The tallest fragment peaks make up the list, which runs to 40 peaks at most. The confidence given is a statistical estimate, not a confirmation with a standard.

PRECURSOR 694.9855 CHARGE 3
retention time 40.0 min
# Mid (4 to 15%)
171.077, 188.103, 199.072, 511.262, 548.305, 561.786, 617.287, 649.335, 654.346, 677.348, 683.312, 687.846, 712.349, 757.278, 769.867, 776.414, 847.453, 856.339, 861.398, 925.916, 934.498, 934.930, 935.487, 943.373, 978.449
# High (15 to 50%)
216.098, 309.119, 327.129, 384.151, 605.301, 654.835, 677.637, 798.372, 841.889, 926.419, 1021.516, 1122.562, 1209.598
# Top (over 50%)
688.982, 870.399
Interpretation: QSQGSGDDVSTSSAVEKEGSK 0.99
PTMs: none
Formula: C81H135N25O39
Explained intensity: 80%
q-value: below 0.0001
Source protein: E1 ubiquitin-activating enzyme (Uba1, Q8T0L3)
Residues: 110-130
Observed mass: 2081.935 Da
Residues the ladder does not order: Q1-S2, K17-K21
Explained peaks: 188.103 [a2] | 199.072 [b2-17] | 216.098 [b2] | 327.129 [b3-17] | 384.151 [b4-17] | 511.262 [y10^2+] | 548.305 [y5] | 561.786 [y11^2+] | 605.301 [y12^2+] | 654.835 [y13^2+] | 677.348 [y6] | 688.982 [p-18^3+] | 712.349 [y14^2+] | 757.278 [b8-18] | 769.867 [y15^2+] | 776.414 [y7] | 798.372 [y16^2+] | 841.889 [y17^2+] | 847.453 [y8] | 856.339 [b9-18] | 861.398 [y18-18^2+] | 870.399 [y18^2+] | 925.916 [y19-17^2+] | 926.419 [y19-17^2+ iso1] | 943.373 [b10-18] | 1021.516 [y10] | 1122.562 [y11] | 1209.598 [y12]

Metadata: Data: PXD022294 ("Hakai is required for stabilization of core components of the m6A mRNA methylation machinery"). Origin (species): Drosophila melanogaster. Recorded for this sample: strain: S2R+; material: cells; genotype: control knockdown (lacZ dsRNA). The proteins were cleaved with trypsin. The mass spectrometer used was Q Exactive Plus, with HCD as the fragmentation method.